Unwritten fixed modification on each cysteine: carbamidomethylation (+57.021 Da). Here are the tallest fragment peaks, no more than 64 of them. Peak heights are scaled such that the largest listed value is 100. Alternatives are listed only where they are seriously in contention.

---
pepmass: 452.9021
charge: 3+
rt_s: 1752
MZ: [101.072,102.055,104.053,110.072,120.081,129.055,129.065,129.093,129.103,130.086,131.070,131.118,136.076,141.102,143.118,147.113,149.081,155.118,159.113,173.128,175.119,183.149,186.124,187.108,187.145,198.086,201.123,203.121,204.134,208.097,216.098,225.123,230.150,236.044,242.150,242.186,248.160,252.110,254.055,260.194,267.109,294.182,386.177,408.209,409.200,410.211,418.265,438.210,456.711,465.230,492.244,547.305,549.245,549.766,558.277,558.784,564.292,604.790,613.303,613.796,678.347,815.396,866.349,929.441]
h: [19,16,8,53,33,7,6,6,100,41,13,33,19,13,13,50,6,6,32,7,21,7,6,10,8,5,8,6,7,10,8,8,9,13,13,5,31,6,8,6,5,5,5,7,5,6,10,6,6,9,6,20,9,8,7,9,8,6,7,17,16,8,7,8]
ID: IQSVNHMEGLTK
Reliability: 99%
Runners-up: none
Modified residues: none | Error: -1.7 ppm | Matched intensity: 56% | Protein's organism: Mus musculus | Measured neutral mass: 1355.684 Da
Fragment assignments: Q immonium (101.072), E immonium (102.055), M immonium (104.053), H immonium (110.072), y1-H2O (129.103), y1-NH3 (130.086), y1 (147.113), y4-NH3 2+ (201.123), b2-NH3 (225.123), y2-H2O (230.150), b2 (242.150), y2 (248.160), y7 2+ (408.209), y4 (418.265), int SVNH (438.210), y8-NH3 2+ (456.711), y8 2+ (465.230), y5 (547.305), y10-NH3 2+ (549.766), y10 2+ (558.277), y10 2+ iso1 (558.784), y11-H2O 2+ (613.303), y11-NH3 2+ (613.796), y6 (678.347), y7 (815.396), y8 (929.441)

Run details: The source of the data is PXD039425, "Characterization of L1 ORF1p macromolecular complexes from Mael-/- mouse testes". Sample origin: Mus musculus. The study characterises proteins bound to LINE-1 ORF1p in testes of piRNA-deficient Maelstrom null mice, where ORF1p forms cytoplasmic aggregates in spermatocytes. Anti-ORF1p co-immunoprecipitations were compared with beads-only and IgG isotype controls in two independent experiments. The design also includes higher-stringency washes (300 mM KCl) and RNase treatment of extracts before immunoprecipitation. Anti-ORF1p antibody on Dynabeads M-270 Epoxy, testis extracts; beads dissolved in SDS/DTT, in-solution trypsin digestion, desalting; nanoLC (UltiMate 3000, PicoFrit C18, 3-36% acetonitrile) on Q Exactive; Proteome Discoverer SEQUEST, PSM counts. Proteins were subjected to digestion with trypsin. Instrument: Q Exactive, HCD.